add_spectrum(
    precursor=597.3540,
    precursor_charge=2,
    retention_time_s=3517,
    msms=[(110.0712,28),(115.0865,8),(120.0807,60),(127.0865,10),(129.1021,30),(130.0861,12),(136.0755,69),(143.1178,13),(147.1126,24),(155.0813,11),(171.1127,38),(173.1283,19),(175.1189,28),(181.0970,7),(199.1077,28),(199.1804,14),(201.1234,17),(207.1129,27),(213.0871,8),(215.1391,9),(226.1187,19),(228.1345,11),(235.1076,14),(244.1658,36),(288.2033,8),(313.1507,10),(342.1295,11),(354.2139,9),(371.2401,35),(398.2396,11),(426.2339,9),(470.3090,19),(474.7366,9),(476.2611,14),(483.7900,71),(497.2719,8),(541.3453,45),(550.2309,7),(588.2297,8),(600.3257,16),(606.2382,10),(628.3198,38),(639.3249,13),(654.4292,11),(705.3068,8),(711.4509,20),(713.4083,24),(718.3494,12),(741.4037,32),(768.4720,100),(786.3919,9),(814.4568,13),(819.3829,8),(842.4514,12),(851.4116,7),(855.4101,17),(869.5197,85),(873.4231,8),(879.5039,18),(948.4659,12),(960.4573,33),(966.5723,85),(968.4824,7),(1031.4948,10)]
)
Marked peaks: 175.1189 y(1), 228.1345 b(3), 313.1507 internal PTGG, 354.2139 y(3)-NH3, 371.2401 y(3), 398.2396 a(5), 426.2339 b(5), 470.3090 y(4), 483.7900 y(10)++, 497.2719 internal PTGGLA, 541.3453 y(5), 654.4292 y(6), 711.4509 y(7), 768.4720 y(8), 869.5197 y(9), 966.5723 y(10)
Likeliest peptide: GGIPTGGLAVPVR - 99%
Formula: C53H92N16O15
Monoisotopic mass: 1192.6928 Da
From protein: M20/M25/M40 family metallo-hydrolase (GQ588_07570, A0A857DJF7)
Protein positions: 296-308
Species: Dehalobacter restrictus
Observed mass: 1192.693 Da
Apparently also in the isolation window: YASSFYGPFR, charge 2, m/z 597.78; its peaks: 235.1076 b(2), 476.2611 y(4), 639.3249 y(5), 786.3919 y(6), 873.4231 y(7), 960.4573 y(8), 1031.4948 y(9)

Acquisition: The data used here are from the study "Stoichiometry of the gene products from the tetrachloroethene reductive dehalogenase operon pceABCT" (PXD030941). This sample is of Dehalobacter restrictus origin. The sample was digested using trypsin. How were the spectra acquired? On Orbitrap Exploris 480, using HCD.